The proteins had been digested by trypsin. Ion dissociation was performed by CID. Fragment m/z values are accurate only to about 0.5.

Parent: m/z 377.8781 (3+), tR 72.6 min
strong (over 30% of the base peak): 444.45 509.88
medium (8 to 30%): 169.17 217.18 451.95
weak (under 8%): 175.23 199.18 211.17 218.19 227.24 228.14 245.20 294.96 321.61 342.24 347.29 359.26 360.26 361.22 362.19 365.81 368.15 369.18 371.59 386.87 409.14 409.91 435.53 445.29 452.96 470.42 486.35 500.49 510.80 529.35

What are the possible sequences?
LMDALLKGDR
Conf.: near certain
Other contenders: n/a

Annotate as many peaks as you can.
444.45: y8 2+; 509.88: y9 2+; 217.18: a2; 245.20: b2; 360.26: b3; 386.87: y7 2+; 361.22: b3 isotope

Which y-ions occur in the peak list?
y7, y8 and y9.

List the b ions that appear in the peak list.
b2 and b3.

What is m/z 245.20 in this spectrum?
The peak at m/z 245.20 belongs to b2, i.e. the first 2 residues (LM), charge 1+.